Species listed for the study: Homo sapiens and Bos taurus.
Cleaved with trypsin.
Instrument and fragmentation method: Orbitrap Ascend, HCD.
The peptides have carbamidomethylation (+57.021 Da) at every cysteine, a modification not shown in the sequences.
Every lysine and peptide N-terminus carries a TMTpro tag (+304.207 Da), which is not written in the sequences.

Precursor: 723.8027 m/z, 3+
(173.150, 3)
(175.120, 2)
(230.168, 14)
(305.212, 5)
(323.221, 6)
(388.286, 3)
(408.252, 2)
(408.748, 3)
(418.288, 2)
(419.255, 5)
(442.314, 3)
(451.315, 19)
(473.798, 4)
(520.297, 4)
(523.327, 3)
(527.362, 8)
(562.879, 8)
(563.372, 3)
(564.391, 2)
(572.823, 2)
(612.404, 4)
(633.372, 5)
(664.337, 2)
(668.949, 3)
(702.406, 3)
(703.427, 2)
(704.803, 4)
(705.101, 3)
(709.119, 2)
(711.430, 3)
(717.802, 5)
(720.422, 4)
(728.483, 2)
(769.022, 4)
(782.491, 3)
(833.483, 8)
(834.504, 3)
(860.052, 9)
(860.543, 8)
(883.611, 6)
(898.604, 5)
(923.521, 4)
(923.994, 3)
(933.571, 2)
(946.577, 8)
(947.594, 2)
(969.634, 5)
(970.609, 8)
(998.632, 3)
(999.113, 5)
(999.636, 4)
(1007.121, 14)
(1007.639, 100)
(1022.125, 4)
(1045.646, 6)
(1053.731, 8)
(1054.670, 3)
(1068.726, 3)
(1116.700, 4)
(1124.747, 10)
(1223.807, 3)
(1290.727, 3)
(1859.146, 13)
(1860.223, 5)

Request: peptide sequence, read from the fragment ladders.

The precursor at m/z 723.8027, charge 3+, has a neutral mass of 2168.386 Da.

Series: y; read from: C-terminus; start: water plus a proton (19.018):
y1 451.315: +432.297 = K(+304.21)
y2 883.611: +432.296 = K(+304.21)
y4 1053.731: +170.120 = maybe A + V, or G + L/I; order not shown
From the final y ion to the full peptide (MH+): 1115.66 = a stretch that the mass alone does not identify

b ions in order from the N-terminus, measured from a proton (1.007):
b1 419.255: +418.248 = N with the terminal +304.21
b2 520.297: +101.042 = T
b3 633.372: +113.075 = L/I
b4 720.422: +87.050 = S
b6 946.577: +226.155 = maybe L/I + L/I
b7 1045.646: +99.069 = V
b8 1116.700: +71.054 = A

Together the steps give NTLS[226.155 Da]VA[170.120 Da]KK, with each open stretch written as its mass. Each L may be isoleucine.

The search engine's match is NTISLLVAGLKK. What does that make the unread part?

The gap of 226.155 is LL, calculated 226.168.
The gap of 170.120 is GL, calculated 170.106.
The peptide's calculated mass is 2168.408 Da.

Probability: 0.99
Identified fragments:
305.212,cleaved tag
419.255,b1
442.314,y2++
451.315,y1
520.297,b2
527.362,y4++
562.879,y5++
612.404,y6++
633.372,b3
668.949,y7++
702.406,b4-H2O
717.802,prec-H2O+++
720.422,b4
769.022,y9++
833.483,b5
860.052,b11++
883.611,y2
946.577,b6
1045.646,b7
1053.731,y4
1116.700,b8
1124.747,y5
1223.807,y6